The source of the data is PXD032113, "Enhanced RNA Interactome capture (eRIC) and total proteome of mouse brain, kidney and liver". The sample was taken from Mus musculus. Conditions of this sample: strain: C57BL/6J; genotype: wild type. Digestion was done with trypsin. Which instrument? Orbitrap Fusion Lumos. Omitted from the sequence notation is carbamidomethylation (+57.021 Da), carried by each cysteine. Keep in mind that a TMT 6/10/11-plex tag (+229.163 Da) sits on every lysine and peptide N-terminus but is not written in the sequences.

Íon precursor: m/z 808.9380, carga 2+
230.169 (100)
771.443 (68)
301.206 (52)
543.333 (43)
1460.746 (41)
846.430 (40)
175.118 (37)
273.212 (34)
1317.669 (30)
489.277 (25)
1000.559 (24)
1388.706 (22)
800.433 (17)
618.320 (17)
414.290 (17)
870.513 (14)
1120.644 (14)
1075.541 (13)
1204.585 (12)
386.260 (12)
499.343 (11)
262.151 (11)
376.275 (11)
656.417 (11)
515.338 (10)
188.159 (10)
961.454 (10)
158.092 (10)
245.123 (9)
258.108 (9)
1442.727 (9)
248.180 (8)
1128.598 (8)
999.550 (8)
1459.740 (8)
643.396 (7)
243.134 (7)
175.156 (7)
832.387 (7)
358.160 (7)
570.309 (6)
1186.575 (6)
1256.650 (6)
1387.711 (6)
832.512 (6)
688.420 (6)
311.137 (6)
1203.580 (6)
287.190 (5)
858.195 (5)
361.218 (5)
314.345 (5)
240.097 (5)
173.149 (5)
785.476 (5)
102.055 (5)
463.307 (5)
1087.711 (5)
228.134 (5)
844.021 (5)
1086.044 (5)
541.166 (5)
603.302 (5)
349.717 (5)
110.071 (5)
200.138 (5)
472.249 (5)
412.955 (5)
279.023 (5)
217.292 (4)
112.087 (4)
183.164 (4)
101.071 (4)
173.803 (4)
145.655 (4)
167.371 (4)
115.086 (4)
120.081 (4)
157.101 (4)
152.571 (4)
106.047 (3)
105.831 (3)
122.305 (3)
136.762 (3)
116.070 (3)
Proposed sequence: ALEIDVEEQVSR
Match probability: 0.99
Mods: only the fixed ones
Molecular formula: C66[13C]4H118N17[15N]O25
Calculated mass: 1615.8620 Da
Precursor mass error: -0.3 ppm
Protein match: A-kinase anchor protein 9 (Akap9, Q70FJ1)
Position in protein: 1985-1996
Measured neutral mass: 1615.861 Da
Order not shown by the fragments: none
Matched peaks: {"101.071": "immonium Q", "102.055": "immonium E", "112.087": "immonium R-NH3", "158.092": "y1-NH3", "175.118": "y1", "200.138": "int(QV-CO)", "228.134": "int(QV)", "230.169": "whole tag", "240.097": "int(EQ-H2O)", "243.134": "int(LE)", "245.123": "y2-NH3", "258.108": "int(EQ)", "262.151": "y2", "273.212": "a1", "301.206": "b1", "358.160": "int(EID)", "361.218": "y3", "414.290": "b2", "472.249": "y4-NH3", "489.277": "y4", "515.338": "a3", "543.333": "b3", "618.320": "y5", "656.417": "b4", "771.443": "b5", "846.430": "y7", "870.513": "b6", "961.454": "y8", "999.550": "b7", "1128.598": "b8", "1203.580": "y10", "1256.650": "b9"}